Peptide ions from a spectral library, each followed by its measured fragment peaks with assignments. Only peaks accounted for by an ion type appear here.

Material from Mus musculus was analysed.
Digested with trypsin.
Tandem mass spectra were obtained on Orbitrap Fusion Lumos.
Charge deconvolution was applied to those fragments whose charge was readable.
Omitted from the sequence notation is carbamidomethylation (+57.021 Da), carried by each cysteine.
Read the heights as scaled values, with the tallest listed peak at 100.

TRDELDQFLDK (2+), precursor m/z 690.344
120.081 6 imm. F
129.102 5 y1-H2O
130.086 4 y1-NH3
147.113 8 y1
241.130 2 b2-NH3
244.130 2 y2-H2O
262.140 13 y2
365.673 1 b6(2+)
373.183 2 b3
375.225 5 y3
429.703 2 b7(2+)
522.293 3 y4
615.309 5 b5
632.339 2 y5-H2O
633.330 4 y5-NH3
650.351 3 y5
730.338 19 b6
765.376 1 y6
858.396 21 b7
878.457 1 y7
977.471 9 a8
1005.464 18 b8
1090.552 9 a9
1118.551 10 b9
1122.534 3 y9
1233.574 15 b10
1379.684 100 precursor
Estimated probability: 0.99

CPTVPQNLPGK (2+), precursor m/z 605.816
129.102 8 y1-H2O
147.113 10 y1
204.134 9 y2
258.091 8 b2
301.188 49 y3
340.162 22 internal PQN
341.127 28 b3-H2O
359.139 22 b3
440.195 18 b4-H2O
453.246 36 internal PQNL
753.425 100 y7
Estimated probability: 0.99

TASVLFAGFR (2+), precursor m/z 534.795
120.081 6 imm. F
145.097 47 a2
159.113 12 internal SV-CO
173.092 36 b2
175.119 15 y1
187.108 7 internal SV
242.114 31 b3-H2O
260.125 15 b3
341.183 13 b4-H2O
361.199 6 y3-H2O
379.209 11 y3
450.247 24 y4
580.288 10 y5-NH3
597.315 76 y5
710.398 99 y6
809.465 25 y7
896.496 100 y8
967.534 6 y9
Estimated probability: 0.99

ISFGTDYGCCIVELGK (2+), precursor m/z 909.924
173.129 17 a2
204.134 38 y2
292.129 30 internal SFG
317.219 33 y3
446.261 33 y4
545.331 23 y5
978.483 24 y8
1035.494 100 y9
1181.536 24 y10-NH3
1198.566 36 y10
1313.585 43 y11
1414.622 31 y12
1471.658 58 y13
Estimated probability: 0.99

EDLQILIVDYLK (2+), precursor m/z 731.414
130.086 8 y1-NH3
136.076 11 imm. Y
147.114 9 y1
215.103 8 internal VD
227.065 13 b2-H2O
227.175 17 internal IL
242.150 33 internal LQ
245.077 33 b2
260.196 9 y2
328.188 8 internal IVD
340.150 17 b3-H2O
357.177 16 internal DLQ
358.163 14 b3
423.259 12 y3
441.270 9 internal LIVD
468.211 19 b4-H2O
486.223 21 b4
491.252 13 internal IVDY
538.289 27 y4
581.296 10 b5-H2O
599.300 8 b5
637.355 37 y5
750.440 55 y6
863.525 100 y7
976.610 76 y8
1087.631 18 y9-NH3
1104.665 26 y9
Estimated probability: 0.99